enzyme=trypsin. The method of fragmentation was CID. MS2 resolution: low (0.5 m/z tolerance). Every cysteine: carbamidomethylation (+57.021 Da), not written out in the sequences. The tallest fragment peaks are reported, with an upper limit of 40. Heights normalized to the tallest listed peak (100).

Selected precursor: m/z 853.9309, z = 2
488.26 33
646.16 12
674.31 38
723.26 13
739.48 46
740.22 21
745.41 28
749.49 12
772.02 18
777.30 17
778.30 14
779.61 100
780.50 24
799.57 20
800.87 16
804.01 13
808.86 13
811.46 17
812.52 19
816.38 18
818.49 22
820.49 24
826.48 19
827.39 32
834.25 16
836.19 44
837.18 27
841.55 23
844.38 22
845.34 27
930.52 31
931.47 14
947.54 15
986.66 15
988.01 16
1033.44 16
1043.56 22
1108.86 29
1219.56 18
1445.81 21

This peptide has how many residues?
15 residues.

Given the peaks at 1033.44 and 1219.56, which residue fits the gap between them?
The peaks are 186.12 apart, matching tryptophan (W) with residue mass 186.08.

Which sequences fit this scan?
TCSSDLLNAAWSILR
Posterior probability: 99%

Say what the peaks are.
{"488.26": "y4", "674.31": "y5", "745.41": "y6", "816.38": "y7", "930.52": "y8", "1043.56": "y9", "1445.81": "y13", "777.30": "b7", "1033.44": "b10", "1219.56": "b11", "646.16": "b6-H2O", "931.47": "y8 M+1"}

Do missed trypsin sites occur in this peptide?
None were missed.

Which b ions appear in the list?
b7, b10 and b11.

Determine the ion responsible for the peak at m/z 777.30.
m/z 777.30 is due to b7, that is, the first 7 residues (TCSSDLL), charge 1+.

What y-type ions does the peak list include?
y4, y5, y6, y7, y8, y9 and y13.